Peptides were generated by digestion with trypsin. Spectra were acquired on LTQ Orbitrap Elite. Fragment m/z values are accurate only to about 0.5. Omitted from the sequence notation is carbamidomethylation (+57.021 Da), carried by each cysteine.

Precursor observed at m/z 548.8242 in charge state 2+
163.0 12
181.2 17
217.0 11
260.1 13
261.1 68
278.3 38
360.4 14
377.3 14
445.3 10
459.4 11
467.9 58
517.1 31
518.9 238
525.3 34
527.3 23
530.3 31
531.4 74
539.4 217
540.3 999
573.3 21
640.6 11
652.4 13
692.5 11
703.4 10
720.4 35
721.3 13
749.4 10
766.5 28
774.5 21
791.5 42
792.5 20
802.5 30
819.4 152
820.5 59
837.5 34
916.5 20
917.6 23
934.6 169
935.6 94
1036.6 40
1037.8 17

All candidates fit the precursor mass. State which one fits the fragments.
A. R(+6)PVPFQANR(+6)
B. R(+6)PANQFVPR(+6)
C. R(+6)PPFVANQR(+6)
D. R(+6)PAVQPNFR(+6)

B

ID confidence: 99%
Marked peaks: 278.3 = y(2), 377.3 = y(3), 766.5 = y(6), 837.5 = y(7), 934.6 = y(8), 467.9 = y(8)²⁺, 445.3 = b(4), 573.3 = b(5), 720.4 = b(6), 819.4 = b(7), 916.5 = b(8), 261.1 = y(2)-NH3, 917.6 = y(8)-NH3, 703.4 = b(6)-NH3, 802.5 = b(7)-NH3, 791.5 = a(7), 540.3 = parent-H2O²⁺, 721.3 = b(6) M+1, 935.6 = y(8) M+1